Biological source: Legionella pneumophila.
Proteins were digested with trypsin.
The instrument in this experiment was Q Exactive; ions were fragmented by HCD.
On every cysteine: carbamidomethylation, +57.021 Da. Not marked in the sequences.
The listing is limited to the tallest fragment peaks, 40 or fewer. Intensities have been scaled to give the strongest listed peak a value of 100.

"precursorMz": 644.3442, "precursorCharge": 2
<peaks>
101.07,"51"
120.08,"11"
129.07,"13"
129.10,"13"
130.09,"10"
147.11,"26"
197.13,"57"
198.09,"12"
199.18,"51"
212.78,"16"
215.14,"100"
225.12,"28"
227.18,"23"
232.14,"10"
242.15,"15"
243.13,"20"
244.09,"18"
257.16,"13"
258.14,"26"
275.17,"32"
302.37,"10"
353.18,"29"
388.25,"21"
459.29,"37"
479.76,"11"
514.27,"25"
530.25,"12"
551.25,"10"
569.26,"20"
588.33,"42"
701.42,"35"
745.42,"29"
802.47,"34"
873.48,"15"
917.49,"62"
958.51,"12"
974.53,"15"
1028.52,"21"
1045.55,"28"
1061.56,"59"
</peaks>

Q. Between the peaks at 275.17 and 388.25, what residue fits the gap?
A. Taking the difference yields 113.08, in agreement with leucine or isoleucine (L/I), residue mass 113.08.

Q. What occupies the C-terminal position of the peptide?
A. Lysine, i.e. K.

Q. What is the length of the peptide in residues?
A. 11 residues.

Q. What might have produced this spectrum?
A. EIQDTLEAIQK (99%)

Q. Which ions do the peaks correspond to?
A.
mz,ion
101.07,immonium Q
129.10,y1-H2O+
130.09,y1-NH3+
147.11,y1+
215.14,a2+
225.12,b2-H2O+
242.15,int IQ
243.13,b2+
244.09,int QD
257.16,y2-H2O+
258.14,y2-NH3+
275.17,y2+
353.18,b3-H2O+
388.25,y3+
459.29,y4+
514.27,y9-H2O++
569.26,b5-H2O+
588.33,y5+
701.42,y6+
802.47,y7+
917.49,y8+
1028.52,y9-NH3+
1045.55,y9+

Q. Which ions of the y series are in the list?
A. y1, y2, y3, y4, y5, y6, y7, y8 and y9.

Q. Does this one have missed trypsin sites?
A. No missed sites.

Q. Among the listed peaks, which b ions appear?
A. b2.

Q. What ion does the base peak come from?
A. That peak, m/z 215.14, is a2+: the first 2 residues (EI), charge 1+, minus CO.